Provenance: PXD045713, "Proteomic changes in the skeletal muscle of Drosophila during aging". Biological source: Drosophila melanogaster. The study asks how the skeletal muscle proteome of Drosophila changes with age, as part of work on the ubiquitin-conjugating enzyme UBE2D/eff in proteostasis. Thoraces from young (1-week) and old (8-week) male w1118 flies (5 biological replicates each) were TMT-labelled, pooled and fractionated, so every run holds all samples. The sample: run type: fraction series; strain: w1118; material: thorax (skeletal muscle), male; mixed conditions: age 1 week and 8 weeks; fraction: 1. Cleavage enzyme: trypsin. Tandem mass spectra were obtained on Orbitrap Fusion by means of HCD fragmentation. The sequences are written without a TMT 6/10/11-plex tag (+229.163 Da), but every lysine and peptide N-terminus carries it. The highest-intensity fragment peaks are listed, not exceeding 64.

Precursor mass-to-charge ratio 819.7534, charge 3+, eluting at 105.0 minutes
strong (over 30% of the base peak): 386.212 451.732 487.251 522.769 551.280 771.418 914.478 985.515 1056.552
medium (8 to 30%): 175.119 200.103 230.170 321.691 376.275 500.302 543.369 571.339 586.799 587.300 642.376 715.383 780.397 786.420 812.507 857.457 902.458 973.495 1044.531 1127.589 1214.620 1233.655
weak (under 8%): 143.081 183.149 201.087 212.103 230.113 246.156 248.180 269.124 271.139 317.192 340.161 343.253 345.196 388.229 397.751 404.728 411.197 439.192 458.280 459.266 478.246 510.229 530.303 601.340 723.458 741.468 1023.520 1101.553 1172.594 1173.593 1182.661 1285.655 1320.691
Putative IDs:
1. AAGAAAEMAAGAASAAAGAANAAAAAAR, very high, 99%
Modified residues: only the fixed ones
Elemental formula: C97[13C]4H170N33[15N]O35S
Explained intensity: 58%
Bonds covered: 24 of 27
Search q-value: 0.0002
Labelled peaks:
y1	175.119
y2	246.156
y3	317.192
y4	388.229
y5	459.266
y6	530.303
y7	601.340
y8	715.383
y9	786.420
y10	857.457
y11	914.478
y12	985.515
y13	1056.552
y14	1127.589
y15	1214.620
y16	1285.655
b4	500.302
b5	571.339
b6	642.376
b7	771.418
b8	902.458
b9	973.495
b10	1044.531
b11	1101.553
b12	1172.594
internal AA	143.081
internal AGA	200.103
internal AE	201.087
internal AAS-H2O	212.103
internal AAS	230.113
internal AGAA	271.139
intact tag	230.170
b12 M+1	1173.593